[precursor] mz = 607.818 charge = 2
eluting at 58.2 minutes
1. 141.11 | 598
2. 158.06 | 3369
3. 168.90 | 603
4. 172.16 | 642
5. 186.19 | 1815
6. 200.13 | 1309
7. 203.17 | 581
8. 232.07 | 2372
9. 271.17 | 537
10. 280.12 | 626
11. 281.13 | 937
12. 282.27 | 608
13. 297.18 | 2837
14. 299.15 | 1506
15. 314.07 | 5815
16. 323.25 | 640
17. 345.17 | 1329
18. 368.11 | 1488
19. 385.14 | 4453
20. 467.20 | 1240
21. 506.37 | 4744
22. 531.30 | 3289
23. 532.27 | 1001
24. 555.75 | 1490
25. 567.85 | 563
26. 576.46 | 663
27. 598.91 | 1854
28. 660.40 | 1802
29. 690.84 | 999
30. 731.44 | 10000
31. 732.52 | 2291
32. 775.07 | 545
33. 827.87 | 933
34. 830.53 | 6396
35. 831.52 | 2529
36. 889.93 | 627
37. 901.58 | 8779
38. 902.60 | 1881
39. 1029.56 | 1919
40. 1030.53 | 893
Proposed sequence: NAQAVAEWLGR
Assignment confidence: 0.99
Chemical formula: C53H83N17O16; Calculated mass: 1213.6204 Da; Intensity explained: 84%; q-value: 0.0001; Measured neutral mass: 1213.621 Da; Order not shown by the fragments: N1-A2, G10-R11
Fragment ions: y2 = 232.07, y3 = 345.17, y4 = 531.30, y5 = 660.40, y6 = 731.44, y7 = 830.53, y8 = 901.58, y9 = 1029.56, b2 = 186.19, b3 = 314.07, b4 = 385.14, y9-H2O^2+ = 506.37, b2-NH3 = 168.90, b3-NH3 = 297.18, b4-NH3 = 368.11, b5-NH3 = 467.20, a2 = 158.06, p-H2O^2+ = 598.91, y4 iso1 = 532.27, y6 iso1 = 732.52, y7 iso1 = 831.52, y8 iso1 = 902.60, y9 iso1 = 1030.53

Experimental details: Origin (species): Methylorubrum extorquens PA1. The sample: strain: PA1; material: bacterial cells; setting: in planta (Arabidopsis thaliana phyllosphere). Proteins were cut into peptides with trypsin. The peptide ions were fragmented by HCD; the mass spectrometer was Orbitrap Fusion. Fragments were measured at unit resolution, so match them within 0.5 m/z.